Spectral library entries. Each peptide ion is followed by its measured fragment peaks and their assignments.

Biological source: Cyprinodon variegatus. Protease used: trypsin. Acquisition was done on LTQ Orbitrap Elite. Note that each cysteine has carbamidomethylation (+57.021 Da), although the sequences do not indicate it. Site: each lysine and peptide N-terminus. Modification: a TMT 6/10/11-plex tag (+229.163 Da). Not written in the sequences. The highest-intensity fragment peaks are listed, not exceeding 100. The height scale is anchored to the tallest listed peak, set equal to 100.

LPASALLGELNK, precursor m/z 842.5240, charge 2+
105.536 1
106.315 2
111.669 1
113.018 2
119.015 1
123.007 1
136.076 2
136.935 1
141.102 4
151.158 2
154.135 1
154.844 1
161.889 1
168.642 1
169.098 4
173.149 8
186.153 4
188.160 5
206.140 2
211.782 2
213.356 1
221.096 1
225.065 2
228.264 1
229.167 4
229.187 3
230.170 100 whole tag
238.041 1
248.729 2
251.248 41
253.242 27
255.249 54
255.261 25
256.130 6 internal-PAS
257.255 20
257.268 16
258.983 2
259.262 8
259.274 7
272.162 3 internal-SAL
279.207 2
285.182 1
297.734 2
300.156 2 internal-LGE
307.816 1
309.156 2
313.244 3
313.820 2
315.260 38 a1
327.166 14 internal-PASA
330.271 3
336.257 1
337.436 2
339.919 2
343.255 32 b1
350.593 2
376.276 10 y1
377.970 2
391.297 2
407.723 2
412.257 4
429.088 4
440.251 8 internal-PASAL
440.309 3 b2
466.430 2
490.322 7 y2
493.467 2
511.345 6 b3
522.731 2
525.343 2
533.042 2
545.448 2
578.753 2
592.661 2
598.376 10 b4
603.404 8 y3
641.418 3 a5
669.414 7 b5
673.270 2
724.041 2
731.986 2
732.442 2 y4
754.497 2 a6
782.496 9 b6
789.466 13 y5
798.622 2
806.324 2
836.918 3
864.804 2
902.549 11 y6
1015.633 7 y7
1141.614 3
1173.706 4 y9
1222.268 3
1341.787 12 y11
1381.653 3
1411.350 3
1419.916 3
1528.930 4
1682.814 3
Conf.: confident, 99%

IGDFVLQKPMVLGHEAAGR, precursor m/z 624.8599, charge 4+
110.071 37 imm H
112.880 5
120.081 21 imm F
120.453 6
123.851 4
132.794 5
140.370 4
149.906 4
150.476 4
167.093 9 internal-GH-CO
173.149 4
175.119 15 y1
178.061 4
193.447 4
195.088 11 internal-GH
198.654 4
201.105 8 internal-PM-CO
215.113 10 y2-NH3
216.203 6
225.116 4
228.847 4
229.100 12 internal-PM
230.170 79 whole tag
239.113 5 internal-HE-CO
239.658 4
246.547 5
251.248 28
253.242 24
255.248 55
255.261 21
257.255 20
257.267 16
259.261 9
261.268 8
267.109 9 internal-HE
275.134 5
282.694 4
303.327 5
315.258 7 a1
320.662 12 y6++
324.129 6 internal-GHE
324.344 4
331.617 5
349.170 5 y7++
355.669 5
374.214 27 y4
395.167 9 internal-GHEA
395.445 5
429.088 12
435.079 5
440.314 5
458.326 6 internal-QK-CO
486.323 15 internal-QK
487.435 5
493.302 5
503.257 52 y5
515.303 100 b3
538.272 5
544.340 6
593.842 7
599.405 11 internal-LQK
605.821 6
634.372 8 a4
640.315 18 y6
648.390 6
662.371 79 b4
672.419 7
672.681 6
675.593 6
697.338 29 y7
729.129 6
733.445 8 a5
739.034 6
761.443 58 b5
794.476 6 b10++
794.968 9
810.347 6
810.418 18 y8
817.254 8
844.000 12 b11++
874.514 7 b6
900.363 9
909.888 7
958.516 6
1002.582 11 b7
1055.314 7
1132.798 7
1137.578 43 y11
1185.440 8
1190.700 7
1293.213 8
1331.834 19
1348.678 9
1359.835 70 b8
1373.603 8
1608.990 9
1880.495 9
1886.330 9
1931.268 12
1958.957 11
Conf.: confident, 99%

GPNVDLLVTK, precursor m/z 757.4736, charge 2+
105.480 1
119.688 1
156.123 2
157.051 1
167.082 1
173.149 6
176.159 1
184.108 1
186.124 1
186.153 6
188.160 4
193.083 1
212.103 7
218.049 1
227.176 2
229.119 1
229.167 1
230.170 75 whole tag
248.181 3
253.242 100
255.261 63
257.255 23
257.268 24
259.197 7 a1
261.268 18
268.446 1
287.192 16 b1
301.243 1
309.482 1
311.171 4 internal-PNV
319.476 1
322.207 3
323.822 1
326.146 2
329.582 1
330.271 2
342.202 1 internal-DLL
349.305 2
364.119 1
376.276 23 y1
406.548 1
409.171 1
426.199 10 internal-PNVD
427.287 2
429.089 7
433.298 2
459.673 2
470.292 6 a3
477.323 20 y2
489.360 1
498.288 13 b3
510.301 2
511.289 2
534.363 2
539.282 3 internal-PNVDL
539.374 2
567.369 3
569.360 17 a4
576.392 17 y3
585.563 2
595.616 1
597.355 8 b4
624.373 2
640.394 4
643.068 2
683.692 2
686.566 2
689.477 10 y4
712.383 59 b5
719.445 4
739.471 5
748.471 4 prec-H2O++
777.506 2
797.468 3 a6
802.565 8 y5
810.575 2
812.135 2
824.464 2
825.465 28 b6
839.894 2
910.558 6 a7
917.584 9 y6
929.587 9
931.781 2
938.549 21 b7
977.535 3
1003.528 2
1016.648 2 y7
1037.620 9 b8
1075.126 2
1130.686 3 y8
1156.669 2
1239.173 2
1320.801 2
1321.242 2
1322.807 4
1340.806 5
1358.824 12
1411.734 3
1513.936 25 prec
Conf.: confident, 99%

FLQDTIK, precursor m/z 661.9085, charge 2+
104.053 2
110.071 4
112.087 1
115.087 1
116.070 2
120.081 2 imm F
136.075 1
159.092 1
169.133 2
173.150 4
175.119 13
175.156 1
186.153 6
187.144 2
188.160 4
197.128 1
215.139 2
216.098 1
228.134 1
229.167 2
230.170 65 whole tag
233.096 1
242.150 1
248.181 3
251.248 65
253.242 52
255.248 100
255.261 45
257.268 26
261.269 24
273.119 2
290.146 2
311.238 2
315.176 3
327.129 1
329.182 1
330.270 1
333.216 3
345.141 2
349.244 12 a1
351.312 1
357.177 2
361.210 4
375.273 1
376.276 16 y1
377.239 19 b1
393.232 1
404.160 2
421.187 1
429.089 2
434.263 1
443.306 1
457.298 2
458.224 1
462.258 6
462.327 2 a2
489.362 3 y2
490.323 7 b2
522.234 2
543.300 1
546.378 1
547.347 2
565.315 1
575.343 9
590.409 9 y3
613.279 2
618.380 4 b3
619.249 2
636.277 1
688.427 6
705.434 5 y4
733.408 15 b4
749.359 1
790.427 2
802.470 4
806.460 2 a5
816.459 1
833.495 3 y5
834.455 6 b5
854.477 2
858.508 1
862.439 2
929.542 2
946.573 3 y6
947.541 2 b6
963.497 3
1093.645 4
1094.523 1
1150.562 3
1150.671 1
1164.661 2
1165.561 1
1165.668 7
1166.562 5
1167.676 14
1168.571 12
1322.811 16 prec
Conf.: confident, 99%